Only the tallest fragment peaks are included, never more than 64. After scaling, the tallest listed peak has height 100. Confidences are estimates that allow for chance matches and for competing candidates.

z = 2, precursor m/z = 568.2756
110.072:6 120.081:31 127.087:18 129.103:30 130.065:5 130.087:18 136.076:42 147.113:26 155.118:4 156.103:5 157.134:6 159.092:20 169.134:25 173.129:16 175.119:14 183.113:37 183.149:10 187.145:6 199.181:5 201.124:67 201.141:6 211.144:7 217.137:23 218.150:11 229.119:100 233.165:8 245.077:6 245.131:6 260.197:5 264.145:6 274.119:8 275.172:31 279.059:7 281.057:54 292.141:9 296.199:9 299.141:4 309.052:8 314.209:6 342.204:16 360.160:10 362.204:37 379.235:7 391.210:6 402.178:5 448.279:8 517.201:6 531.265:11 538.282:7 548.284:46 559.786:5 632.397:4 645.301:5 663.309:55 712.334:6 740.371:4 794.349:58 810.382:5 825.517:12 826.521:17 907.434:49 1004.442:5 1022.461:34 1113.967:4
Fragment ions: 229.119 is b2 | 201.124 is a2 | 794.349 is y7 | 663.309 is y6 | 907.434 is y8 | 548.284 is y5 | 362.204 is y4 | 1022.461 is y9 | 275.172 is y3 | 129.103 is y1-18 | 147.113 is y1 | 217.137 is int(LM-28) | 159.092 is immonium W | 130.087 is y1-17 | 342.204 is b3 | 218.150 is y2 | 360.160 is int(DLM) | 274.119 is int(WS) | 245.131 is int(LM) | 314.209 is a3 | 402.178 is int(WSGA) | 1004.442 is y9-18 | 645.301 is y6-18
Candidate: IDLMDWSGAK
How sure: very strong
Chemical formula: C50H78N12O16S | Matched intensity: 59% | Backbone bonds with an ion: 9 of 9 | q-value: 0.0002 | From protein: Fibrinogen like 1B (fgl1b, A0ABM3EQU2) | Residues: 185-194 | Observed mass: 1134.537 Da

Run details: Source organism: Salmo salar. Conditions of this sample: material: blood serum. The protein sample was treated with trypsin for digestion. Acquisition details: instrument Q Exactive, fragmentation HCD.